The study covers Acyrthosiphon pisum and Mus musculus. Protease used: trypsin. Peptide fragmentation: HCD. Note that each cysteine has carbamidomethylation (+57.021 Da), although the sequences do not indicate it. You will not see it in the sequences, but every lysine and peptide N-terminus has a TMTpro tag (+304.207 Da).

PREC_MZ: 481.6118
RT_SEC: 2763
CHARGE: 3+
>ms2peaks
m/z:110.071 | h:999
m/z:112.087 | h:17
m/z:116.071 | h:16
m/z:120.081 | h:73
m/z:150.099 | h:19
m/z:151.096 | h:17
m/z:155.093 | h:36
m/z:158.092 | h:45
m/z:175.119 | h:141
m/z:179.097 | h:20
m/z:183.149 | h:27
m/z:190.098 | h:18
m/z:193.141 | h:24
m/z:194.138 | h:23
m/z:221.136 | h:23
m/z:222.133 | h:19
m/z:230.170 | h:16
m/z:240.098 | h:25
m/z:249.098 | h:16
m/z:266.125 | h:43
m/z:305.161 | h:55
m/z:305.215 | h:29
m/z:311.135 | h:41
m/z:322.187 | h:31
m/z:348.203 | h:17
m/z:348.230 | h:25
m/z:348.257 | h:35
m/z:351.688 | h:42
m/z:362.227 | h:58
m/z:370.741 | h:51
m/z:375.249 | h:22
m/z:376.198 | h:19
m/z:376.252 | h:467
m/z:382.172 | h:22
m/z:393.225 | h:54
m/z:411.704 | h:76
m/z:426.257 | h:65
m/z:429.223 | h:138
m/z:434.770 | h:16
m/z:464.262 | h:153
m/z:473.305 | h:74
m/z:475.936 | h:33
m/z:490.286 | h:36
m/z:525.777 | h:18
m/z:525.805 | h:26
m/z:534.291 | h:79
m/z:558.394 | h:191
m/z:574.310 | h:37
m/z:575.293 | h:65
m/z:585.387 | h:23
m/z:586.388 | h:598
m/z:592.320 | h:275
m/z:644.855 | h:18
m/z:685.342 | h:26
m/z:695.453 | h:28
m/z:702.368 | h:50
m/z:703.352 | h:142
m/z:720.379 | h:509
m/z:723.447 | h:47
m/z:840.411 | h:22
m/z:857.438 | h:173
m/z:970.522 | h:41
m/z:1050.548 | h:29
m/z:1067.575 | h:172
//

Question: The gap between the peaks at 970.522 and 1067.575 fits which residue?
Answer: Between the peaks lies a gap of 97.053, matching proline (P), for which the residue mass is 97.053.

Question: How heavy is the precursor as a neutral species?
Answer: The calculation (m/z − 1.00728) × 3 returns 1441.814 Da.

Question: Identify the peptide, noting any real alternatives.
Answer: APLHQQAAFR
Probability correct: 0.99

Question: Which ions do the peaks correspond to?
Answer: 110.071 = H immonium; 112.087 = R-NH3 immonium; 120.081 = F immonium; 158.092 = y1-NH3; 175.119 = y1; 266.125 = HQ internal; 305.161 = y2-NH3; 305.215 = intact tag; 322.187 = y2; 348.203 = PLH internal; 348.257 = a1; 362.227 = b4++; 376.198 = y3-NH3; 376.252 = b1; 393.225 = y3; 426.257 = b5++; 429.223 = y7++; 464.262 = y4; 473.305 = b2; 475.936 = precursor-NH3+++; 490.286 = b6++; 525.777 = y9-NH3++; 525.805 = b7++; 534.291 = y9++; 558.394 = a3; 575.293 = y5-NH3; 586.388 = b3; 592.320 = y5; 695.453 = a4; 703.352 = y6-NH3; 720.379 = y6; 723.447 = b4; 840.411 = y7-NH3; 857.438 = y7; 970.522 = y8; 1050.548 = y9-NH3; 1067.575 = y9

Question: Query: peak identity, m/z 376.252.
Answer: Ion: b1. m/z: 376.252. Corresponds to the first residue (A), charge 1+.